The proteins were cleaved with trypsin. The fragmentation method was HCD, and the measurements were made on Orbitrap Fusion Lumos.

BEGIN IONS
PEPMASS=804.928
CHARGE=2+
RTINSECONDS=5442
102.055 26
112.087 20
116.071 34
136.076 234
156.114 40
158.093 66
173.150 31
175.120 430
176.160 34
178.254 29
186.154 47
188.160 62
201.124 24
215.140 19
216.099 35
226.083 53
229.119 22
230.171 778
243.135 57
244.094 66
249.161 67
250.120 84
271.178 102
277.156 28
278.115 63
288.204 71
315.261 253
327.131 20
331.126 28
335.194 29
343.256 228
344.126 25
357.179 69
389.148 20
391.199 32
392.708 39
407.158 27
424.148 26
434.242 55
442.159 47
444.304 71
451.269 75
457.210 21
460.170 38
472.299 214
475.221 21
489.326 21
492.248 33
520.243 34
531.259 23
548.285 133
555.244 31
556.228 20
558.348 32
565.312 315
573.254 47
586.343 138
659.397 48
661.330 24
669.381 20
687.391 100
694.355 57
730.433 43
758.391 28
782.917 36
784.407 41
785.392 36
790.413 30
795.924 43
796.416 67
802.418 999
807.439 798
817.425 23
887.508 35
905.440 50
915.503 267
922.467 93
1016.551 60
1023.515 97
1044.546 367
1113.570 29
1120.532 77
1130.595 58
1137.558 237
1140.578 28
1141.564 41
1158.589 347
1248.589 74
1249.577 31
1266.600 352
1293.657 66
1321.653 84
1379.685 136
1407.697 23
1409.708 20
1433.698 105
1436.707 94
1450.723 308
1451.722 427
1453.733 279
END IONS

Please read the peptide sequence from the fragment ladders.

The neutral mass is 1607.841 Da for the 2+ precursor at m/z 804.928.

Series: y; read from: C-terminus; start: water plus a proton (19.018):
y1 175.120: +156.102 = R
y2 288.204: +113.084 = L/I
y3 451.269: +163.065 = Y
y4 565.312: +114.043 = N
y5 694.355: +129.043 = E
y6 807.439: +113.084 = L/I
y7 922.467: +115.028 = D
y8 1023.515: +101.048 = T
y9 1137.558: +114.043 = N
y10 1266.600: +129.042 = E
Remaining mass between the last y ion and MH+: 342.25 = L/I with the terminal +229.16

b series | from N-terminus | start H+ (1.007):
b1 343.256: +342.249 = L/I with the terminal +229.16
b2 472.299: +129.043 = E
b3 586.343: +114.044 = N
b4 687.391: +101.048 = T
b5 802.418: +115.027 = D
b6 915.503: +113.085 = L/I
b7 1044.546: +129.043 = E
b8 1158.589: +114.043 = N
b9 1321.653: +163.064 = Y
Remaining mass between the last b ion and MH+ - H2O: 269.19 = possibly L/I + R

For the matched peptide, (tmt)-IENTDLENYIR, the calculated mass is 1607.836 Da. Note that the steps do not separate L from I.

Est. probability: 99%
Fragment matches: y1 175.120; y2 288.204; y3 451.269; y4 565.312; y5 694.355; y6 807.439; y7 922.467; y8 1023.515; y9 1137.558; y10 1266.600; b1 343.256; b2 472.299; b3 586.343; b4 687.391; b5 802.418; b6 915.503; b7 1044.546; b8 1158.589; b9 1321.653; y1-NH3 158.093; y2-NH3 271.178; y3-NH3 434.242; y4-NH3 548.285; y6-NH3 790.413; y7-NH3 905.440; y9-NH3 1120.532; y10-H2O 1248.589; y10-NH3 1249.577; b4-H2O 669.381; b5-H2O 784.407; b5-NH3 785.392; b8-H2O 1140.578; b8-NH3 1141.564; a1 315.261; a2 444.304; a3 558.348; a4 659.397; a6 887.508; a7 1016.551; a8 1130.595; a9 1293.657; precursor-H2O^2 795.924; precursor-NH3^2 796.416; int. DL-CO 201.124; int. LE-CO 215.140; int. NT 216.099; int. EN-H2O 226.083; int. DL 229.119; int. LE 243.135; int. EN 244.094; int. YI-CO 249.161; int. NY-CO 250.120; int. YI 277.156; int. NY 278.115; int. NTD 331.126; int. LEN 357.179; int. ENY-H2O 389.148; int. NYI 391.199; int. ENY 407.158; int. ENTD 460.170; int. LENY 520.243; imm(E) 102.055; imm(R-NH3) 112.087; imm(Y) 136.076; cleaved tag 230.171